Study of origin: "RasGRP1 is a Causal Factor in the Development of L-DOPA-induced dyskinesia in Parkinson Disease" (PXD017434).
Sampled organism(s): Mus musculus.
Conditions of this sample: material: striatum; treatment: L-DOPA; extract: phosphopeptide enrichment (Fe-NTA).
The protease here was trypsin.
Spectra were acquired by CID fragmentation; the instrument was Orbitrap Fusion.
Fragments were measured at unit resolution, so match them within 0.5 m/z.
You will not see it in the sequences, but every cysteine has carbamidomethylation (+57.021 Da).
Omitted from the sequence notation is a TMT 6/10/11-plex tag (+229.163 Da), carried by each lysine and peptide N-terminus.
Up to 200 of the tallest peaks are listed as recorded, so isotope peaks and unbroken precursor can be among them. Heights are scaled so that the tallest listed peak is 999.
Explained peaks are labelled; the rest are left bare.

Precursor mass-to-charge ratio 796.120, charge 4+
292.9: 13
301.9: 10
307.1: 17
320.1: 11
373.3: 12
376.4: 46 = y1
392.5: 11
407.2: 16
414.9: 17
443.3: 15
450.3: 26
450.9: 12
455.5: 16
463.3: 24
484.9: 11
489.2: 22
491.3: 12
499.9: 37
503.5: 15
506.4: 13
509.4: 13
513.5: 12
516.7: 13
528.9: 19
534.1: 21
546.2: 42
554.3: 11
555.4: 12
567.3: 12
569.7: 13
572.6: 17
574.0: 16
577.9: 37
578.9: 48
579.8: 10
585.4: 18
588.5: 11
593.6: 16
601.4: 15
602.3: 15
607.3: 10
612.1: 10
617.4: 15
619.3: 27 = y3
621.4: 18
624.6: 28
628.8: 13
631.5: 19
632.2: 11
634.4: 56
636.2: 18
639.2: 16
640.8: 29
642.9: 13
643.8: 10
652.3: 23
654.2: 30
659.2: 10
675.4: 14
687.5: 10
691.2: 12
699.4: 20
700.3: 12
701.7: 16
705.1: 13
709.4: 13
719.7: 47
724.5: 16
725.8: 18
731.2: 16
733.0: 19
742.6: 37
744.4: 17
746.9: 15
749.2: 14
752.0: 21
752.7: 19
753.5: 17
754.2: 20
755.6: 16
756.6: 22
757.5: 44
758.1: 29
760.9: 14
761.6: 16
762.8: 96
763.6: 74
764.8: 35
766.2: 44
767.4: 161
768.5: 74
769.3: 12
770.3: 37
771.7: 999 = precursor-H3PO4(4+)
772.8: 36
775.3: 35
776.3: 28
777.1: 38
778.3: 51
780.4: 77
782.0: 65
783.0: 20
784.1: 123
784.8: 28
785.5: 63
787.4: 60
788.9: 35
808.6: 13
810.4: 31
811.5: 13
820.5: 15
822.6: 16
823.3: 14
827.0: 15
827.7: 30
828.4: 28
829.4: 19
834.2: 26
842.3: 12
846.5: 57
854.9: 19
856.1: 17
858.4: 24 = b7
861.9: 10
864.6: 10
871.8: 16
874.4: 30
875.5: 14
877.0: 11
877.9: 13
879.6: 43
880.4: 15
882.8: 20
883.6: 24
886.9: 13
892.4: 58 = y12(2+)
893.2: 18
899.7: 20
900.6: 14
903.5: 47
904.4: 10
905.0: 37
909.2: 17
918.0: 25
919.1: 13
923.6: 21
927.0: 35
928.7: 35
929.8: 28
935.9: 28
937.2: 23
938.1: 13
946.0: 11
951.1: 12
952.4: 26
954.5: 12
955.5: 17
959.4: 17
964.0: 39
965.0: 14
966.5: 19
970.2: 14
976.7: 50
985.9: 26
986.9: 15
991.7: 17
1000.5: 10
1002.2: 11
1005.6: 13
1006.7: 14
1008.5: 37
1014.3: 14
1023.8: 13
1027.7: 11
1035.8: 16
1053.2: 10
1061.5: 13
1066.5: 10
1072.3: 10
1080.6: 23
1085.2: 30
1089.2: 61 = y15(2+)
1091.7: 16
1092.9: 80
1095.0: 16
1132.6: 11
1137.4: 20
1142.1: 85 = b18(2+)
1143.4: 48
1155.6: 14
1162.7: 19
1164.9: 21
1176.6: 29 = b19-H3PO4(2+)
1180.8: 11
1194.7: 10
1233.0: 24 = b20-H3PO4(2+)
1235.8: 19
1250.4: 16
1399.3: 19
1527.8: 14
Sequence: GPGDTSNFDDYEEEEIRVS[+79.9663]INEK (prob. 0.99)
Modified residues: phosphorylation on S19 | Monoisotopic mass: 3180.4542 Da | Bonds covered: 6 of 22 | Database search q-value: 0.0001 | Order not fixed by the main ion series: G1-N7, D9-Y11, E12-V18, S19-I20, N21-E22